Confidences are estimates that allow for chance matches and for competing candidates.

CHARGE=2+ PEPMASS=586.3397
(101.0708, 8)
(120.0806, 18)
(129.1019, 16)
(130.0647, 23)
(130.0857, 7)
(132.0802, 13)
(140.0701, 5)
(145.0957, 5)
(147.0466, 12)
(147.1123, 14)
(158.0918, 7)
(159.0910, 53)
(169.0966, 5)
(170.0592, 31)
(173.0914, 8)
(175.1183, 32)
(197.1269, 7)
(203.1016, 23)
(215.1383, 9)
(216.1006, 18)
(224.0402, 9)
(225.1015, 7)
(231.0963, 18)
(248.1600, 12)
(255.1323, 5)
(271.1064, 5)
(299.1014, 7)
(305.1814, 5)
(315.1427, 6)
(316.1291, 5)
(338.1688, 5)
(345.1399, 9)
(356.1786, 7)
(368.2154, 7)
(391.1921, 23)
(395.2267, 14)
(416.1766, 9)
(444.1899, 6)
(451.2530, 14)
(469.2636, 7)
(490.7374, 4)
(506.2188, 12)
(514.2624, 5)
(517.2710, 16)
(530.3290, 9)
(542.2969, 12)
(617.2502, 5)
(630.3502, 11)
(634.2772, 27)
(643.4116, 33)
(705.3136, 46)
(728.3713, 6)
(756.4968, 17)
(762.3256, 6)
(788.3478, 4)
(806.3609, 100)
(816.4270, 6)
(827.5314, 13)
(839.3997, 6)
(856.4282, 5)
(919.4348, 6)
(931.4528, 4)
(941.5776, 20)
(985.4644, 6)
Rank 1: TENAIIELLR (very high)
Modified residues: none | Formula: C51H90N14O17 | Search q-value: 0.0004 | Order not shown by the fragments: T1-E2, E7-L9
Peaks accounted for: {"y5": 643.4116, "y1": 175.1183, "a2": 203.1016, "y8": 941.5776, "b2": 231.0963, "y6": 756.4968, "y7": 827.5314, "b3": 345.1399, "y4": 530.3290, "b4": 416.1766, "y1-NH3": 158.0918}

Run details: The enzyme used for digestion was trypsin. Data acquired on Q Exactive HF.